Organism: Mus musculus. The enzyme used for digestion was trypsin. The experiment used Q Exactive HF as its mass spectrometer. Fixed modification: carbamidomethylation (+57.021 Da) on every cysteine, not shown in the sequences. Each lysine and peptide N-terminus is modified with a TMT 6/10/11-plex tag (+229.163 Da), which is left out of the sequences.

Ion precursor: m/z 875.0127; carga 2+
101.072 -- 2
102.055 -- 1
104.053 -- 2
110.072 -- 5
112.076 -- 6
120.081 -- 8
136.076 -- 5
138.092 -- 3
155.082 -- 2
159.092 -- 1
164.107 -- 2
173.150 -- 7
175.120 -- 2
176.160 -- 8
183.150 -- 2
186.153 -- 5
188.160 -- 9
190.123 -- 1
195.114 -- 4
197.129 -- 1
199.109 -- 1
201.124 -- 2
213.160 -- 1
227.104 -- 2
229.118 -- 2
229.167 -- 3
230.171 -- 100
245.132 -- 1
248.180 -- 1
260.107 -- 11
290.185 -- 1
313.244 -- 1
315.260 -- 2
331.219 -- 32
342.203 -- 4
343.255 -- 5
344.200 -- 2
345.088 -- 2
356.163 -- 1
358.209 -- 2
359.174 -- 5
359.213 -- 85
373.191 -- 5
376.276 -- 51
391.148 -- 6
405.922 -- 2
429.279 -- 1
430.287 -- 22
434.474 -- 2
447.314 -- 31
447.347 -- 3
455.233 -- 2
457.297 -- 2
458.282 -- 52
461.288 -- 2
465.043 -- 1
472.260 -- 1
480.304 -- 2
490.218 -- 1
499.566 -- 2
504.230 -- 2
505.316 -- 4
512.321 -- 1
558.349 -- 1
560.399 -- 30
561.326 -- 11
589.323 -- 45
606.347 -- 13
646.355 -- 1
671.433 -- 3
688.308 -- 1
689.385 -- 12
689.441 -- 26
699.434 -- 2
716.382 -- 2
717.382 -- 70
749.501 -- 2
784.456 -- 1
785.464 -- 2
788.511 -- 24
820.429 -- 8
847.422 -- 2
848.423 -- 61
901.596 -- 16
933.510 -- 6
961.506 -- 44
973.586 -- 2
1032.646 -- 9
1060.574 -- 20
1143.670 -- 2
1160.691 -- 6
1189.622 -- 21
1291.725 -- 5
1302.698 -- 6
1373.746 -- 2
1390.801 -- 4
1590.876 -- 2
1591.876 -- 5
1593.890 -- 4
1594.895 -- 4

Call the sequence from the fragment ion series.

Precursor m/z 875.0127, charge 2+, neutral mass 1748.011 Da.

The y series is read from the C-terminus and starts from water plus a proton (19.018):
y1 376.276: +357.258 = K(+229.16)
y2 447.314: +71.038 = A
y3 560.399: +113.085 = L/I
y4 689.441: +129.042 = E
y5 788.511: +99.070 = V
y6 901.596: +113.085 = L/I
y8 1160.691: +259.095 = a gap, perhaps C(+57.02) + V, or M + Q
y9 1291.725: +131.034 = M
y10 1390.801: +99.076 = V
What remains between the final y ion and the whole peptide (MH+)? 358.22 = E with the terminal +229.16

b series from the N-terminal end, starting value H+ (1.007):
b1 359.213: +358.206 = E with the terminal +229.16
b2 458.282: +99.069 = V
b3 589.323: +131.041 = M
b4 717.382: +128.059 = Q
b5 848.423: +131.041 = M
b6 961.506: +113.083 = L/I
b7 1060.574: +99.068 = V
b8 1189.622: +129.048 = E
b9 1302.698: +113.076 = L/I
b10 1373.746: +71.048 = A
MH+ - H2O - last b ion: 357.26 = K(+229.16)

The peptide that matches is EVMQMLVELAK, with a calculated mass of 1747.998 Da. Telling L from I takes more than these masses.

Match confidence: 99%
Explained peaks:
101.072,immonium Q
102.055,immonium E
104.053,immonium M
201.124,int. VE-CO
213.160,int. LV
229.118,int. VE
230.171,whole tag
245.132,int. ML
260.107,int. MQ
331.219,a1
342.203,int. LVE
344.200,int. MLV
359.174,int. VMQ
359.213,b1
373.191,int. QML
376.276,y1
391.148,int. MQM
430.287,a2
447.314,y2
458.282,b2
472.260,int. QMLV
490.218,int. VMQM
504.230,int. MQML
560.399,y3
561.326,a3
589.323,b3
671.433,y4-H2O
689.385,a4
689.441,y4
717.382,b4
788.511,y5
820.429,a5
848.423,b5
901.596,y6
933.510,a6
961.506,b6
1060.574,b7
1143.670,y8-NH3
1160.691,y8
1189.622,b8
1291.725,y9
1302.698,b9
1373.746,b10
1390.801,y10